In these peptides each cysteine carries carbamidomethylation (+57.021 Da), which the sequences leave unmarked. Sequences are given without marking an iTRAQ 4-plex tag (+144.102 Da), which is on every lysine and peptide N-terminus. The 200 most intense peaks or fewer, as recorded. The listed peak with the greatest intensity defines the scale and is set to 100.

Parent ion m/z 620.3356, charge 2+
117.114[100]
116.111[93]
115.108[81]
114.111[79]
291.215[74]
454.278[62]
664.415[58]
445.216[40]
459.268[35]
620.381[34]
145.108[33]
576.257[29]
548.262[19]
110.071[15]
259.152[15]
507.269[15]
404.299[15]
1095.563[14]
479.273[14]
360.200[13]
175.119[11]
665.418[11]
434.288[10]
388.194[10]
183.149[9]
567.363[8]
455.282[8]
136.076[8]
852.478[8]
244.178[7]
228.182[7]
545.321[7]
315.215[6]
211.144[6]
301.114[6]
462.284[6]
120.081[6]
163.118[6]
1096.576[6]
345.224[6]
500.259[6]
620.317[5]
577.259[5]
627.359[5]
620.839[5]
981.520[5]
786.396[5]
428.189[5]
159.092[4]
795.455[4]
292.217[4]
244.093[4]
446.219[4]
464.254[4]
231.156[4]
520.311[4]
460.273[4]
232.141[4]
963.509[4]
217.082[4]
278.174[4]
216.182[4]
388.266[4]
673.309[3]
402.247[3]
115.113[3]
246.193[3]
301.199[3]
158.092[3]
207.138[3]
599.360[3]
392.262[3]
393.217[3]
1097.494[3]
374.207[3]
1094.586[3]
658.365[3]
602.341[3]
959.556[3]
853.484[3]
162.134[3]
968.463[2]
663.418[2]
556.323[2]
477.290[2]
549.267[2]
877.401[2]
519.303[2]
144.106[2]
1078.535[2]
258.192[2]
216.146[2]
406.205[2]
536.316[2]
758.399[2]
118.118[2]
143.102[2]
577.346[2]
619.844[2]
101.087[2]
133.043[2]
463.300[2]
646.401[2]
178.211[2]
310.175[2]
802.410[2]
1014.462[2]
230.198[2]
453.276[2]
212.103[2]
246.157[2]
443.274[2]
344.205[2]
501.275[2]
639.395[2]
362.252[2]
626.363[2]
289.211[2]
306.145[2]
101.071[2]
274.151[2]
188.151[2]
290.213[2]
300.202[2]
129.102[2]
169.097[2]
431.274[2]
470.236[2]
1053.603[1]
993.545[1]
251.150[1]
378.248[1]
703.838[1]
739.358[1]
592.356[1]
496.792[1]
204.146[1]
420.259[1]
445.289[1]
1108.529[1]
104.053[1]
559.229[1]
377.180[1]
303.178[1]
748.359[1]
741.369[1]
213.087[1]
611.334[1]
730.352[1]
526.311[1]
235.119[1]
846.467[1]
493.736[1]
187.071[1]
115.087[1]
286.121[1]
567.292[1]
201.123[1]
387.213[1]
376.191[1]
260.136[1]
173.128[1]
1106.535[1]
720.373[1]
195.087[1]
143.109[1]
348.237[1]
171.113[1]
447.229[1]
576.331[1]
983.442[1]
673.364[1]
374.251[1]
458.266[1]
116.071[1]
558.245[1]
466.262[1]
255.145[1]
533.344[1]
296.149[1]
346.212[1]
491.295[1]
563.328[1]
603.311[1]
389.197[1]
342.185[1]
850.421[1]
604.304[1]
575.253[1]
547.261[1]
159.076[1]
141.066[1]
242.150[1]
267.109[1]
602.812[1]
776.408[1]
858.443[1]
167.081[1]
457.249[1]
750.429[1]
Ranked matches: {"NEGMPIYK": "99%"}
Modified residues: only the fixed ones
Formula: C50[13C]6H90N12[15N]2O15S
Theoretical neutral mass: 1238.6573 Da
Precursor error: -0.5 ppm
Explained intensity: 63%
Bonds covered: 7 of 7
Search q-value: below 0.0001
Protein's organism: Mus musculus
Stretches of unproven order: none
Explained peaks: reporter ion (117.114); reporter ion (116.111); reporter ion (115.108); reporter ion (114.111); y1 (291.215); y2 (454.278); y4 (664.415); b3 (445.216); whole tag (145.108); b4 (576.257); a4 (548.262); b1 (259.152); a2 (360.200); y4 iso1 (665.418); b2 (388.194); int PI-28 (183.149); y3 (567.363); y2 iso1 (455.282); imm(Y) (136.076); y6 (852.478); int PI (211.144); b4 iso1 (577.259); y7 (981.520); b6 (786.396); b3-17 (428.189); y5 (795.455); y1 iso1 (292.217); b3 iso1 (446.219); a1 (231.156); y7-18 (963.509); b5 (673.309); reporter ion (115.113); int PIY (374.207); y6 iso1 (853.484); a4 iso1 (549.267); a6 (758.399); reporter ion iso1 (118.118); y4-18 (646.401); imm(M) (104.053); b4-17 (559.229); prec-18^2 (611.334); int EG (187.071); int GMP (286.121); b4-18 (558.245); b2 iso1 (389.197); int MPI (342.185); int EG-28 (159.076)

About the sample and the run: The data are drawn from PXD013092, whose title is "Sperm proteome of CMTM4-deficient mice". Organism(s): Mus musculus. Digestion was done with trypsin. Measurements were performed with Q Exactive as the instrument.